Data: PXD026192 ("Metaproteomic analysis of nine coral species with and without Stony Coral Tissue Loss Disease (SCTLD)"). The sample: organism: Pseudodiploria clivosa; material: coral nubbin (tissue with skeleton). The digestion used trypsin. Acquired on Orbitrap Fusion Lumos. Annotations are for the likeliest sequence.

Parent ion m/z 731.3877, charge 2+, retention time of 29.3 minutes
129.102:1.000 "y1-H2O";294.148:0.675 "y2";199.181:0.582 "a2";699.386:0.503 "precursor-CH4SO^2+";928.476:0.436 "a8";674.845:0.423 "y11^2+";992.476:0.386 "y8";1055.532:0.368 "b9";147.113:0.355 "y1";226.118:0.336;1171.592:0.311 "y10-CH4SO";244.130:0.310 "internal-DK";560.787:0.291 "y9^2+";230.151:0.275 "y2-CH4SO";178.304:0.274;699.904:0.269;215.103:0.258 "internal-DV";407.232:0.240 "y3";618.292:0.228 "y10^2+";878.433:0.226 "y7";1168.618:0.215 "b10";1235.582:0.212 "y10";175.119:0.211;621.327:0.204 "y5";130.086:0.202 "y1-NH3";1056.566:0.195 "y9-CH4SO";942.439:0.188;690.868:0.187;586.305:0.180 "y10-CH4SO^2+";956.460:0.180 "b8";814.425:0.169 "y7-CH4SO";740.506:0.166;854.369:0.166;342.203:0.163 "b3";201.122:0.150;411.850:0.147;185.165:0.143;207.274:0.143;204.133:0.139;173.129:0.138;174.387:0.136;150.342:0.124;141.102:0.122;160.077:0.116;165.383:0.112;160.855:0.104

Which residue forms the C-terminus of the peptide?
Lysine (K)

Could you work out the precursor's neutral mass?
By the relation M = (m/z − 1.00728) × 2, M is 1460.761 Da.

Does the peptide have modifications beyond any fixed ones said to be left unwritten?
Yes, as follows: oxidation on M11.

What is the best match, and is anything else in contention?
ILDKNEQDVLM(+15.99)K - 0.99

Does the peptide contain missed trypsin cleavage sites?
The enzyme failed to cut after K4, giving a count of 1.

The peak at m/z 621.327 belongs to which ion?
At m/z 621.327: y5, corresponding to the last 5 residues (DVLMK), charge 1+.

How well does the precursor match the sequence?
Computed m/z 731.3845, giving +4.4 ppm error.

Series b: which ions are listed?
b3, b8, b9 and b10.